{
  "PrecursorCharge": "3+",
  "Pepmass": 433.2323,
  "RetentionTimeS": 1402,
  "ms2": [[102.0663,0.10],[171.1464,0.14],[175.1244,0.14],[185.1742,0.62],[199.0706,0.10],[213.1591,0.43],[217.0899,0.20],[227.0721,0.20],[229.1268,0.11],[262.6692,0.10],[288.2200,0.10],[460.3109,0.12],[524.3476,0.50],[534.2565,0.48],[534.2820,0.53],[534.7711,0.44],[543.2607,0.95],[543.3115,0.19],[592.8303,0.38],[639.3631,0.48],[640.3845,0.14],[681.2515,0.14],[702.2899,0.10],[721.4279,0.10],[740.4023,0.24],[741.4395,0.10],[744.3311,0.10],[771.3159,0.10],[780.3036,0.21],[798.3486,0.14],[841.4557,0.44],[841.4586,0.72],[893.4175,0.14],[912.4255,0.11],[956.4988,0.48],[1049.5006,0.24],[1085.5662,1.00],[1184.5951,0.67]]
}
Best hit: LVEDTTDHVLR (almost certain, 99%)
Modifications: none
Monoisotopic mass: 1296.6674 Da
Mass error: +5.9 ppm
Backbone bonds with an ion: 8 of 10
Observed mass: 1296.675 Da
Order taken from the database: H8-L10
Interpreted peaks: {"y1": 175.1244, "y4": 524.3476, "y4++": 262.6692, "y5": 639.3631, "y6": 740.4023, "y7": 841.4557, "y8": 956.4988, "y9++": 543.2607, "y10": 1184.5951, "b2": 213.1591, "y9-H2O++": 534.2565, "y9-NH3++": 534.7711, "b8-H2O": 893.4175}

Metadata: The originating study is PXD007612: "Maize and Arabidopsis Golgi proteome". The study covers Arabidopsis thaliana and Zea mays. Proteolysis was carried out with trypsin. The data come from TripleTOF 5600.